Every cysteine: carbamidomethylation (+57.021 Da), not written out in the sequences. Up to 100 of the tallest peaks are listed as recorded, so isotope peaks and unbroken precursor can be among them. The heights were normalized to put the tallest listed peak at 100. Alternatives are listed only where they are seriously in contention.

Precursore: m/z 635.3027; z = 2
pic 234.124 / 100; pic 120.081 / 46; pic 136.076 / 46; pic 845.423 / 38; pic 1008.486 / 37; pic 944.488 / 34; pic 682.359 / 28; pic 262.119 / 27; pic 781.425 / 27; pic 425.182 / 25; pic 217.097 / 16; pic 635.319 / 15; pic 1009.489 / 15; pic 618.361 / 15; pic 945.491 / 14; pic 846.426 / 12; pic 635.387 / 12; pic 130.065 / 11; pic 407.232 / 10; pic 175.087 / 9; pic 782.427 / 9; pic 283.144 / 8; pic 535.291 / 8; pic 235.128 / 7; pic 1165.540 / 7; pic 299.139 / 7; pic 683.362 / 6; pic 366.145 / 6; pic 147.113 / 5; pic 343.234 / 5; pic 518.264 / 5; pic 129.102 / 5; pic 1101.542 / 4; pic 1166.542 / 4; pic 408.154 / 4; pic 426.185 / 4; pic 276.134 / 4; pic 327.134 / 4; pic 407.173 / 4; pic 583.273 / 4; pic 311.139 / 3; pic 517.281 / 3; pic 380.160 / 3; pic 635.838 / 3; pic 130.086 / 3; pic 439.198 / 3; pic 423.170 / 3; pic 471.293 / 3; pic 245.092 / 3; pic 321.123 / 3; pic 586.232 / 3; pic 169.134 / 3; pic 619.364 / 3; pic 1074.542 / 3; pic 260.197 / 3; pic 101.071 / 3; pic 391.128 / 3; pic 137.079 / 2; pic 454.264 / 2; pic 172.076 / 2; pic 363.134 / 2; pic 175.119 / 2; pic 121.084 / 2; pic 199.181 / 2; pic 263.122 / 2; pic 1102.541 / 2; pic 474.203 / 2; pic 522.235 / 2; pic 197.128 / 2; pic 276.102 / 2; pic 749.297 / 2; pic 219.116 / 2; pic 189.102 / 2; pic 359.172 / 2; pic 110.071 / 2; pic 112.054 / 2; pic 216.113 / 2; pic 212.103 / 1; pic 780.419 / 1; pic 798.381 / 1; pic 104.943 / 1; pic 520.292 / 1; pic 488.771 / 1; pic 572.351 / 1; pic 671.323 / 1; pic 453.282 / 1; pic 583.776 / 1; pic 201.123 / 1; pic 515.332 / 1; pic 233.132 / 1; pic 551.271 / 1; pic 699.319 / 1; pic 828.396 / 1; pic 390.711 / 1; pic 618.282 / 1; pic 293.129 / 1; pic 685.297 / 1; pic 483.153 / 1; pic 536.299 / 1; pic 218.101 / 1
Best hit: NFYYFQM(+15.99)LK, very strong
Modifications: oxidation on M7
Chemical formula: C62H84N12O15S
Precursor mass error: +0.7 ppm
Share of listed intensity explained: 79%
Bond coverage: 7 of 8
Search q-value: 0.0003
Order taken from the database: N1-F2
Matched peaks: a2 at 234.124, imm. F at 120.081, imm. Y at 136.076, y6 at 845.423, y7 at 1008.486, y7-CH4SO at 944.488, y5 at 682.359, b2 at 262.119, y6-CH4SO at 781.425, b3 at 425.182, y7 13C at 1009.489, y5-CH4SO at 618.361, y7-CH4SO 13C at 945.491, y6 13C at 846.426, y3 at 407.232, y6-CH4SO 13C at 782.427, int(FY-CO) at 283.144, y4 at 535.291, a2 13C at 235.128, int(YY-CO) at 299.139, y5 13C at 683.362, y1 at 147.113, y3-CH4SO at 343.234, y4-NH3 at 518.264, y1-H2O at 129.102, b3-NH3 at 408.154, b3 13C at 426.185, int(FQ) at 276.134, int(YY) at 327.134, b3-H2O at 407.173, int(FY) at 311.139, y4-H2O at 517.281, y1-NH3 at 130.086, int(YFQ) at 439.198, int(FQM(+15.99)) at 423.170, y4-CH4SO at 471.293, b2-NH3 at 245.092, int(YFQM(+15.99)) at 586.232, y5-CH4SO 13C at 619.364, y2 at 260.197, imm. Q at 101.071, imm. Y 13C at 137.079, imm. F 13C at 121.084, b2 13C at 263.122, int(FYY) at 474.203, int(QM(+15.99)) at 276.102, y6-NH3 at 828.396, y4 13C at 536.299

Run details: Peptides were produced with trypsin as the protease. Instrument: Orbitrap Exploris 480 (fragmentation by HCD).